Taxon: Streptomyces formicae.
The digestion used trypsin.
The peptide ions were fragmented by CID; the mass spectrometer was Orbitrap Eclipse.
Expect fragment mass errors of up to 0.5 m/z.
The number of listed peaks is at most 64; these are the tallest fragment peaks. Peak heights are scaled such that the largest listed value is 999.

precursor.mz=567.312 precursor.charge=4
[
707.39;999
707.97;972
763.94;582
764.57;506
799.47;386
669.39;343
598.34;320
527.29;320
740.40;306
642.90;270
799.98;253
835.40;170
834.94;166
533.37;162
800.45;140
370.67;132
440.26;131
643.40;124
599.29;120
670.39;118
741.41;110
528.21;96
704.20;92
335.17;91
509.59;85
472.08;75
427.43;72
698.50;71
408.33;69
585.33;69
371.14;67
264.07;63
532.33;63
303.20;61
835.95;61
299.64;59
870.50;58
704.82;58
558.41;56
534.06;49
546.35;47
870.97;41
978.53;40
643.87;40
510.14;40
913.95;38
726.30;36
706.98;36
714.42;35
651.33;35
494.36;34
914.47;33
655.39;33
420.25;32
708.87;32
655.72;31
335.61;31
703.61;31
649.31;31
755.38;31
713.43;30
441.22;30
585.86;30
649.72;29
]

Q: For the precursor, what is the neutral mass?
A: The value is 2265.219 Da, the product of (m/z − 1.00728) and 4.

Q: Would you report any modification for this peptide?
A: Yes, as follows: a TMTpro tag on the N-terminus.

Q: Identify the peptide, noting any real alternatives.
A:
1. [+304.2071]-LGIARPEQDEIAAASHQR (high)

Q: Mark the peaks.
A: 303.20 y2; 335.17 y6²⁺; 370.67 y7²⁺; 408.33 b5²⁺; 440.26 y3; 441.22 y3+i; 527.29 y4; 528.21 y4+i; 585.33 b8²⁺; 598.34 y5; 599.29 y5+i; 642.90 b9²⁺; 651.33 y6-H2O; 669.39 y6; 670.39 y6+i; 707.39 b10²⁺; 740.40 y7; 741.41 y7+i; 763.94 b11²⁺; 799.47 b12²⁺; 834.94 b13²⁺; 870.50 b14²⁺

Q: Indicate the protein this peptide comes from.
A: Probable acetyl-CoA acetyltransferase (KY5_5517, A0A291QGG5), residues 173 to 190.

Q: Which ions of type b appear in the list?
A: b5, b8, b9, b10, b11, b12, b13 and b14.

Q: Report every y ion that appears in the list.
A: y2, y3, y4, y5, y6 and y7.